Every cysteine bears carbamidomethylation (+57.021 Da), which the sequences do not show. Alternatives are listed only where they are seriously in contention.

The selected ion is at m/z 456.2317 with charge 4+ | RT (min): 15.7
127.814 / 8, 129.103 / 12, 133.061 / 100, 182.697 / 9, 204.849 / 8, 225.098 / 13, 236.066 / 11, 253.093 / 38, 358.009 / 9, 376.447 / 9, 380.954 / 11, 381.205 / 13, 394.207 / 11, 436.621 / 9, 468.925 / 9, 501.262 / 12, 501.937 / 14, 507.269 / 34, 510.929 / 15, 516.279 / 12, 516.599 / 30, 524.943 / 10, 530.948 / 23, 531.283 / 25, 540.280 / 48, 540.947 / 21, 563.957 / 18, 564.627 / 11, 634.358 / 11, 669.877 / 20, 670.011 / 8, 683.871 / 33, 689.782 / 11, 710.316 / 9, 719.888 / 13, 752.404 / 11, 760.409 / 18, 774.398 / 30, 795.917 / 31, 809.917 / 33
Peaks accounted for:
| m/z | ion |
|---|---|
| 133.061 | y1 |
| 507.269 | y9 2+ |
| 253.093 | b2 |
| 710.316 | b6 |
| 774.398 | b13 2+ |
| 516.599 | b13 3+ |
| 809.917 | b14 2+ |
| 540.280 | b14 3+ |
| 563.957 | b15 3+ |
| 225.098 | a2 |
Likeliest peptide: DHTAREVKHRPGYAAN - highly likely, 90%
Calculated mass: 1820.9030 Da
Precursor error: -2.9 ppm
Intensity explained: 46%
Backbone bonds with an ion: 6 of 15
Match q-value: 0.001
Order taken from the database: D1-H2, T3-E6, K8-Y13

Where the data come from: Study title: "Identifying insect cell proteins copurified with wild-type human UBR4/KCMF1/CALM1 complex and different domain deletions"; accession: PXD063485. Source species: Trichoplusia ni. Enzymatic digestion was performed using Asp-N. Which instrument and fragmentation? Orbitrap Exploris 480 and HCD.